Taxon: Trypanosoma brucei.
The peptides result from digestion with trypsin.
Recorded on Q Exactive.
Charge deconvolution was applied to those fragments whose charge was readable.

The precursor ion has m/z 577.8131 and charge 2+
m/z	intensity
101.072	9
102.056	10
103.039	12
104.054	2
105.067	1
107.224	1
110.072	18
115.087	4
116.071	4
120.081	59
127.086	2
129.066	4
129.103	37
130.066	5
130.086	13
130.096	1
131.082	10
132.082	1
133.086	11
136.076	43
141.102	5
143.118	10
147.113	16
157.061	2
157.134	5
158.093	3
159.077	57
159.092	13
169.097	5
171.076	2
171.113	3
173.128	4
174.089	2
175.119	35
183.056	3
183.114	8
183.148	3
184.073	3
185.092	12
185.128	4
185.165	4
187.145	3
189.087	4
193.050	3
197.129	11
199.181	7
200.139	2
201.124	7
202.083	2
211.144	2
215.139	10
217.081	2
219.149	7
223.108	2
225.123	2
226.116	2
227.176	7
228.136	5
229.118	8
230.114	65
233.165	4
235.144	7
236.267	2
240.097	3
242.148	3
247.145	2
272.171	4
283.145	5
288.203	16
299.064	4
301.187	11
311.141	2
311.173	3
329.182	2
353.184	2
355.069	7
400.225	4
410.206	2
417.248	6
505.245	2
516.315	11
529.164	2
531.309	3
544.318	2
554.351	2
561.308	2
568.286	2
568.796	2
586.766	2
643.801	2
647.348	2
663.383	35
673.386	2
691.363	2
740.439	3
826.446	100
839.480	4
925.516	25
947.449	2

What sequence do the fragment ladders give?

The neutral mass calculated from the precursor m/z 577.8131 and charge 2+ is 1153.612 Da.

y series (read from the C-terminus; start 19.018, water plus a proton):
y1 175.119: +156.101 = R
y2 288.203: +113.084 = L/I
y3 417.248: +129.045 = E
y4 516.315: +99.067 = V
y5 663.383: +147.068 = F
y6 826.446: +163.063 = Y
y7 925.516: +99.070 = V
From the last y ion up to MH+: 229.10 = a gap consistent with Q + T

With a proton (1.007) as the starting point, the b ladder from the N-terminus reads:
b2 159.077: +158.070 = a gap consistent with A + S, or G + T
b3 230.114: +71.037 = A
b4 329.182: +99.068 = V

These steps get as far as <158.070>AVYFVELR, leaving the gaps open. Mass does not tell L from I, so L stands for either.

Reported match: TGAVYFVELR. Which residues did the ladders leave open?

TG accounts for the 158.070 gap (calc. 158.069).
The peptide's calculated mass is 1153.613 Da.

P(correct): 0.99
Fragment annotation:
- y1, 175.119
- y2, 288.203
- y3, 417.248
- y4, 516.315
- y5, 663.383
- y6, 826.446
- y7, 925.516
- b2, 159.077
- b3, 230.114
- b4, 329.182
- y1-NH3, 158.093
- b4-H2O, 311.173
- a2, 131.082
- a4, 301.187
- int. GA-CO, 101.072
- int. GA, 129.066
- int. AV-CO, 143.118
- int. AV, 171.113
- int. VE-CO, 201.124
- int. FV-CO, 219.149
- int. GAV, 228.136
- int. VE, 229.118
- int. FV, 247.145
- int. YF-CO, 283.145
- int. YF, 311.141
- int. VYF, 410.206
- imm E, 102.056
- imm F, 120.081
- imm Y, 136.076